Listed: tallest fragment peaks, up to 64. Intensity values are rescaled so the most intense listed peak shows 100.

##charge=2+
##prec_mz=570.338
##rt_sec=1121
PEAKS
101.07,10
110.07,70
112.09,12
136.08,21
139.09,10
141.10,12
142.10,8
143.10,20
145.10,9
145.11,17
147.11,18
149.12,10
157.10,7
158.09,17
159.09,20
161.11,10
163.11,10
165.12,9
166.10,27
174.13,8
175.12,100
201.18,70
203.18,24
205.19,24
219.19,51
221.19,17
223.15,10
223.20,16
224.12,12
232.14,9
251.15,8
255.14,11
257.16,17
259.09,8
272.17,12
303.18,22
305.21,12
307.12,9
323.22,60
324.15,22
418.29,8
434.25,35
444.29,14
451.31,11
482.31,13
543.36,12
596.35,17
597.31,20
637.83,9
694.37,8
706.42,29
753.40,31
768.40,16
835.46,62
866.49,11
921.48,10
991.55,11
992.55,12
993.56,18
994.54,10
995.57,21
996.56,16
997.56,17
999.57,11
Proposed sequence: (+304.21)-EYVGIVR
Certainty: near certain, 99%
PTMs: an iTRAQ 8-plex tag on the N-terminus; Share of listed intensity explained: 25%; Bond coverage: 6 of 6; Precursor neutral mass: 1138.661 Da; Order taken from the database: none
Annotation: imm. R-17 112.09, imm. Y 136.08, y1-17 158.09, y1 175.12, y2-17 257.16, b1 434.25, y4 444.29, y5 543.36, b2 597.31, y6 706.42, b4 753.40, b5 866.49

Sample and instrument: Digestion enzyme: trypsin. Tandem mass spectra were obtained on Q Exactive.